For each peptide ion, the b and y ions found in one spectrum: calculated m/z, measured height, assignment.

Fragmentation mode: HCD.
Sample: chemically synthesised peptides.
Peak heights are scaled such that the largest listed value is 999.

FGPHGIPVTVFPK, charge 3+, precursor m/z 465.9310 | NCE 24
147.11 34 y1
196.12 3 y3^2+
205.10 18 b2
220.11 3 b4^2+
244.17 355 y2
245.65 18 y4^2+
248.62 3 b5^2+
296.18 65 y5^2+
305.16 102 b6^2+
353.69 780 b7^2+
391.23 301 y3
394.24 680 y7^2+
403.22 79 b8^2+
439.21 21 b4
450.78 4 y8^2+
453.75 57 b9^2+
490.30 196 y4
496.23 66 b5
503.28 3 b10^2+
547.82 17 y10^2+
591.35 999 y5
596.35 23 y11^2+
609.31 649 b6
624.86 39 y12^2+
690.42 150 y6
706.37 27 b7
787.47 160 y7
805.44 124 b8
906.48 23 b9
957.58 6 y9
1005.55 6 b10
1094.64 2 y10

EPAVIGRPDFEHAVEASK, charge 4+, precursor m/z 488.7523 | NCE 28
147.11 66 y1
234.14 36 y2
305.18 42 y3
371.20 117 y7^2+
434.22 34 y4
435.72 6 y8^2+
462.57 8 y12^3+
481.57 575 y13^3+
509.25 71 y9^2+
519.27 999 y14^3+
533.29 88 y5
552.29 179 y15^3+
575.97 284 y16^3+
604.33 144 y6
615.29 39 y11^2+
721.85 54 y13^2+
741.39 51 y7
778.40 129 y14^2+
827.93 17 y15^2+

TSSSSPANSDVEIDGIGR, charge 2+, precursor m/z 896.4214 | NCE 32
175.12 44 y1
189.09 145 b2
232.14 200 y2
276.12 43 b3
345.22 25 y3
363.15 19 b4
402.25 660 y4
450.18 33 b5
517.27 222 y5
547.24 7 b6
587.79 5 y11^2+
618.27 19 b7
630.36 215 y6
671.83 444 y13^2+
715.35 69 y14^2+
732.32 14 b8
759.40 315 y7
819.35 8 b9
858.47 313 y8
934.37 6 b10
973.49 224 y9
1033.44 4 b11
1060.53 340 y10
1174.57 324 y11
1245.61 185 y12
1342.66 999 y13
1429.69 114 y14
1516.72 57 y15
1603.76 28 y16

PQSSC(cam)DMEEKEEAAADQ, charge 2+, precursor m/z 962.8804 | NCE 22
147.08 110 y1
226.12 293 b2
262.10 189 y2
313.15 90 b3
333.14 107 y3
400.18 40 b4
404.18 154 y4
475.21 88 y5
560.21 33 b5
604.26 49 y6
675.24 109 b6
725.78 61 b12^2+
733.30 22 y7
761.30 92 b13^2+
796.81 211 b14^2+
806.28 67 b7
832.33 364 b15^2+
861.39 86 y8
889.85 999 b16^2+
914.35 31 y16^2+
935.32 88 b8
990.44 71 y9
1064.37 123 b9
1119.48 49 y10
1192.46 63 b10
1250.52 110 y11
1321.50 62 b11
1365.55 32 y12
1450.55 113 b12
1521.58 143 b13
1525.58 33 y13
1592.62 88 b14
1612.61 55 y14
1663.66 71 b15
1699.64 173 y15
1778.68 33 b16

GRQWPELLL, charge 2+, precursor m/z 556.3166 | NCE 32
132.10 125 y1
214.13 24 b2
245.19 247 y2
313.16 74 b5^2+
342.19 37 b3
358.27 9 y3
377.69 106 b6^2+
434.23 144 b7^2+
490.77 35 b8^2+
528.27 197 b4
584.37 26 y5
625.32 15 b5
754.36 859 b6
867.45 999 b7
980.53 216 b8

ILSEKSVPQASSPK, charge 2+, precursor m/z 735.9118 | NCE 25
147.11 35 y1
227.18 179 b2
244.17 353 y2
314.21 58 b3
331.20 105 y3
418.23 58 y4
443.25 126 b4
489.27 46 y5
514.79 97 y10^2+
571.34 128 b5
579.31 151 y11^2+
614.33 31 b12^2+
622.83 996 y12^2+
658.38 126 b6
679.37 319 y13^2+
714.38 999 y7
757.45 328 b7
813.45 162 y8
854.50 19 b8
900.48 752 y9
1028.57 246 y10
1053.59 42 b10
1140.63 37 b11
1157.62 63 y11
1227.66 164 b12
1244.65 263 y12

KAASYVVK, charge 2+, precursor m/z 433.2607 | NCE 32
147.11 999 y1
200.14 107 b2
246.18 187 y2
521.27 121 b5
620.34 208 b6
666.38 203 y6
719.41 81 b7
737.42 419 y7

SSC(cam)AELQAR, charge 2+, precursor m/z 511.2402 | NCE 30
175.07 182 b2
175.12 112 y1
246.16 144 y2
335.10 80 b3
374.21 217 y3
406.14 17 b4
424.21 281 y7^2+
467.72 18 y8^2+
487.30 447 y4
535.18 21 b5
616.34 750 y5
687.38 999 y6
847.41 496 y7

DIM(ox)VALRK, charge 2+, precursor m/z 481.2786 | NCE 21
147.11 79 y1
229.12 255 b2
303.21 80 y2
367.22 999 y6^2+
376.15 380 b3
408.23 76 b7^2+
416.30 135 y3
423.77 542 y7^2+
475.22 101 b4
487.34 427 y4
546.26 70 b5
586.40 430 y5
659.34 14 b6
733.44 411 y6
815.44 77 b7

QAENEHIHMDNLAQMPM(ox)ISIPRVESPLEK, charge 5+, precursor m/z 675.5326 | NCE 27
147.11 65 y1
200.10 66 b2
276.16 30 y2
329.15 7 b3
440.52 15 b11^3+
478.21 50 b12^3+
486.29 25 y4
501.89 45 b13^3+
527.80 25 y9^2+
537.96 945 y14^3+
544.58 28 b14^3+
573.32 35 y5
581.64 91 y15^3+
584.34 26 y10^2+
603.25 14 b10^2+
624.33 24 y16^3+
627.86 101 y11^2+
660.28 260 b11^2+
684.40 151 y12^2+
709.29 70 b6
716.82 248 b12^2+
752.34 327 b13^2+
757.92 94 y13^2+
806.44 999 y14^2+
816.37 325 b14^2+
871.96 131 y15^2+
881.89 43 b15^2+
935.99 69 y16^2+
1054.59 34 y9
1254.71 15 y11

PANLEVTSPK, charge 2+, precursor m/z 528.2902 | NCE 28
147.11 55 y1
169.10 912 b2
244.17 428 y2
283.14 600 b3
331.20 235 y3
387.22 8 y7^2+
396.22 234 b4
432.25 209 y4
444.25 30 y8^2+
479.76 20 y9^2+
525.27 210 b5
531.31 335 y5
624.34 80 b6
660.36 547 y6
725.38 42 b7
773.44 346 y7
812.41 54 b8
887.48 999 y8
958.52 564 y9

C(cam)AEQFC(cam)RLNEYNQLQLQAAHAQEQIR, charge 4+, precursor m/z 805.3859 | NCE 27
232.08 491 b2
361.12 318 b3
489.18 89 b4
545.30 99 y14^3+
545.30 99 y4
632.84 171 y11^2+
654.78 368 b10^2+
696.87 593 y12^2+
744.40 129 y6
753.41 762 y13^2+
857.36 356 b13^2+
861.77 460 y21^3+
874.46 564 y15^2+
881.46 308 y7
910.79 410 y22^3+
953.48 401 y23^3+
956.00 331 y16^2+
996.49 999 y24^3+
1020.17 168 y25^3+
1020.52 555 y17^2+
1065.46 126 b8
1151.59 127 y10